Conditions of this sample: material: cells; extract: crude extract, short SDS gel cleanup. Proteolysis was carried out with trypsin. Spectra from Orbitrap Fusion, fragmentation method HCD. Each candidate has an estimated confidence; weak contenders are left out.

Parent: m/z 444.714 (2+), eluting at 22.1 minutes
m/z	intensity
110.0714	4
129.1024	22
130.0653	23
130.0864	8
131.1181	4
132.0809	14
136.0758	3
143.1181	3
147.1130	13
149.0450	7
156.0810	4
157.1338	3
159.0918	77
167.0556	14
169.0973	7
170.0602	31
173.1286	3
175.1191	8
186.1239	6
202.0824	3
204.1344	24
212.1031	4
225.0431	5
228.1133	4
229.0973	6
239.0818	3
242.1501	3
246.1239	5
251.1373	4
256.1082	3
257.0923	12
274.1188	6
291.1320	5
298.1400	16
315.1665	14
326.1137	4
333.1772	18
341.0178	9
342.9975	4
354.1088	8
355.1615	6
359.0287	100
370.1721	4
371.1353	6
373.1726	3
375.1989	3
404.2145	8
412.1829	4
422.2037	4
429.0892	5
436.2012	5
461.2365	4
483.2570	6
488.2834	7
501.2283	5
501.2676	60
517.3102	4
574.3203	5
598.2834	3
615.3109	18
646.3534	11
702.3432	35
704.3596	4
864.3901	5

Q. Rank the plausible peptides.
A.
1. WSNPAEGK: very strong

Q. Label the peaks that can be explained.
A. y1 147.1130, y2 204.1344, y3 333.1772, y4 404.2145, y5 501.2676, y5^2+ 251.1373, y6 615.3109, y7 702.3432, b2 274.1188, y1-H2O 129.1024, y1-NH3 130.0864, y2-H2O 186.1239, y3-H2O 315.1665, y5-H2O 483.2570, y6-NH3 598.2834, b2-H2O 256.1082, b3-NH3 371.1353, a2 246.1239, p-NH3^2+ 436.2012, internal PA 169.0973, internal SN 202.0824, internal NP 212.1031, internal PAE 298.1400, internal PAEG 355.1615, internal SNPA 370.1721, internal NPAE 412.1829, W immonium 159.0918